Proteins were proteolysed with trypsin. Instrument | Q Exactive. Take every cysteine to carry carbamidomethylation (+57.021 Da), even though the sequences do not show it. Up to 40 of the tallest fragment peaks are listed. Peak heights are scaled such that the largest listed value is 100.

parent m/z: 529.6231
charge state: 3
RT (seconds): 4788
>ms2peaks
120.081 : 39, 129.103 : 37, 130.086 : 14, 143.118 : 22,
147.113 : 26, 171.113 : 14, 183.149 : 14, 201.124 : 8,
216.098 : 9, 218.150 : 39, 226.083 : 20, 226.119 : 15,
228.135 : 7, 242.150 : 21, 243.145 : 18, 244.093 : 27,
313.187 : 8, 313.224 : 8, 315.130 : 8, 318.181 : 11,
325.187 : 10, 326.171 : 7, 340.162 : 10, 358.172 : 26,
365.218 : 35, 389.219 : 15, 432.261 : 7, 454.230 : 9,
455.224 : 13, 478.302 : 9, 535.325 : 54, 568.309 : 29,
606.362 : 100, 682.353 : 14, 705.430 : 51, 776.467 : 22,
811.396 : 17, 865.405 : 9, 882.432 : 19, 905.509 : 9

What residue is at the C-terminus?
Lysine, K.

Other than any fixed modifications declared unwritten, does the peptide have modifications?
Nope.

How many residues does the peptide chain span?
Its length is 15 residues.

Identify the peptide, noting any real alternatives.
1. NKDPINEAVAGLFAK, very strong

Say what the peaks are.
immonium F = 120.081, y1-H2O+ = 129.103, y1-NH3+ = 130.086, internal AV-CO = 143.118, y1+ = 147.113, internal AV = 171.113, y2-NH3+ = 201.124, internal NE-CO = 216.098, y2+ = 218.150, internal NE-H2O = 226.083, b2-NH3+ = 226.119, internal IN = 228.135, internal AVA = 242.150, b2+ = 243.145, internal NE = 244.093, internal NEA = 315.130, internal GLF = 318.181, internal PIN = 325.187, internal DPI = 326.171, b3-H2O+ = 340.162, b3+ = 358.172, y3+ = 365.218, internal AGLF = 389.219, internal PINE = 454.230, b4+ = 455.224, y4+ = 478.302, y5+ = 535.325, b5+ = 568.309, y6+ = 606.362, b6+ = 682.353, y7+ = 705.430, y8+ = 776.467, b7+ = 811.396, b8-NH3+ = 865.405, b8+ = 882.432, y9+ = 905.509

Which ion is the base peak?
The identity of the m/z 606.362 peak is y6+: the last 6 residues (AGLFAK), charge 1+.

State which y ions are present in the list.
y1, y2, y3, y4, y5, y6, y7, y8 and y9.

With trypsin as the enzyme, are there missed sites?
n = 1; after K2.

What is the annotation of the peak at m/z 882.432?
m/z 882.432 corresponds to b8+, i.e. the first 8 residues (NKDPINEA), charge 1+.